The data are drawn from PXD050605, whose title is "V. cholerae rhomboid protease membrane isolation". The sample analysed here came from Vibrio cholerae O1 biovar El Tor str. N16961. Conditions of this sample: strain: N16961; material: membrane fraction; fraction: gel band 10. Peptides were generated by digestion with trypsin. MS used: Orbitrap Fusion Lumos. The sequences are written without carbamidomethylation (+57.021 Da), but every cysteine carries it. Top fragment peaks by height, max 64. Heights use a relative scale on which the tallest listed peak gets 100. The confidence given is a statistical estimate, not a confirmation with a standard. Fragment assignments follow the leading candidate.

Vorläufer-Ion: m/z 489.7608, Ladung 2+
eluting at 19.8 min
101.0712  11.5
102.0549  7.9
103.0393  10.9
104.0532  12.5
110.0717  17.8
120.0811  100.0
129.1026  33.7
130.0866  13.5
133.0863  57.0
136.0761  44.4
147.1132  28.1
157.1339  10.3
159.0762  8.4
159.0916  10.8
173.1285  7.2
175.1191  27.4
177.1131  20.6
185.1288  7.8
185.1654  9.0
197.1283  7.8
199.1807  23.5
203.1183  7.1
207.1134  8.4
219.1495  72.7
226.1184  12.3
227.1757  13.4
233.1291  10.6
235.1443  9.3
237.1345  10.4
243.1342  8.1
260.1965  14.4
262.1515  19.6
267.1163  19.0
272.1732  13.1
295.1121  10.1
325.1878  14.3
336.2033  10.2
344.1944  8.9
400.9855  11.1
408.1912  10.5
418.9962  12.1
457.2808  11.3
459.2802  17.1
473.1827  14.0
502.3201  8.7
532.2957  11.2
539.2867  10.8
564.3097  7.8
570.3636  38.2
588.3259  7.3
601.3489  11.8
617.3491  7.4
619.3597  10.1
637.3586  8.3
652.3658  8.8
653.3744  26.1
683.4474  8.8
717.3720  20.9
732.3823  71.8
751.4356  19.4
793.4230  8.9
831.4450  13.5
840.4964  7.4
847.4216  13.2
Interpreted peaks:
  102.0549 Imm-E
  120.0811 Imm-F
  129.1026 y1-H2O
  130.0866 y1-NH3
  147.1132 y1
  219.1495 a2
  260.1965 y2
  502.3201 y4
  617.3491 y5
  732.3823 y6
  831.4450 y7
Top hit: FVDDLELK
Certainty: confident, 99%
Modifications: none; Elemental formula: C45H71N9O15; Monoisotopic mass: 977.5070 Da; Mass error: +0.1 ppm; Explained intensity: 33%; Cleavages seen: 6 of 7; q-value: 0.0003; From protein: Uncharacterized protein (VC_2378, Q9KPI9); Protein positions: 95-102; Protein's organism: Vibrio cholerae; Observed mass: 977.507 Da